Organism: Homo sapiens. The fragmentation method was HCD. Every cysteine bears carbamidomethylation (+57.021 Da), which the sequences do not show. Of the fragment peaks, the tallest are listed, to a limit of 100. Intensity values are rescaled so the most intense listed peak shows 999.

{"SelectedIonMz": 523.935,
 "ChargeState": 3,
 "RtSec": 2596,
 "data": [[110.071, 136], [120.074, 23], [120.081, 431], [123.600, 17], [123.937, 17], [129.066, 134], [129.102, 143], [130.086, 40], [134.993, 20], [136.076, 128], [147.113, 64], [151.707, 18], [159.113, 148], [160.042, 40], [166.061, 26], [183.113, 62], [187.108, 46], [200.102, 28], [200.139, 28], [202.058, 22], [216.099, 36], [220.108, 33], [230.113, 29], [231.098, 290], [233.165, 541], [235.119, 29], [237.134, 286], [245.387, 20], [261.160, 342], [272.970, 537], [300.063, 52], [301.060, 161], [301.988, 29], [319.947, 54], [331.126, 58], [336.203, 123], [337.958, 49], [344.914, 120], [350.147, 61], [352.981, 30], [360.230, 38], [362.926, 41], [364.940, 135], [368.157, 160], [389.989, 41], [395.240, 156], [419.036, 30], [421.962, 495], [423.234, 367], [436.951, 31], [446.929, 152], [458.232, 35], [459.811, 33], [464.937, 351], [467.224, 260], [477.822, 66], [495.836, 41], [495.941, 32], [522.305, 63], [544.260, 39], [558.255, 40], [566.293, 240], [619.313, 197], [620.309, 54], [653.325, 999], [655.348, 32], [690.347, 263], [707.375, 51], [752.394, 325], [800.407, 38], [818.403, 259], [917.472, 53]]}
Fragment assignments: 653.325 y6; 233.165 a2; 120.081 imm. F; 423.234 internal-SVVH; 261.160 b2; 752.394 y7; 231.098 y2; 237.134 internal-VH; 690.347 b7; 467.224 y4; 818.403 b8; 566.293 y5; 619.313 b6; 368.157 y3; 159.113 internal-VS-CO; 110.071 imm. H; 129.066 internal-GA; 336.203 internal-VVH; 350.147 y3-H2O; 331.126 internal-DSGA; 917.472 b9; 187.108 internal-VS; 360.230 b3; 216.099 internal-SGA; 235.119 internal-HP; 200.102 internal-AQ
Possible identities:
1. FLVDSGAQVSVVHPN[Deamidated] | high, 99%
Elemental formula: C70H108N18O23 | Explained intensity: 61% | Bonds covered: 10 of 14 | From protein: Retroviral-like aspartic protease 1 (ASPRV1, Q53RT3)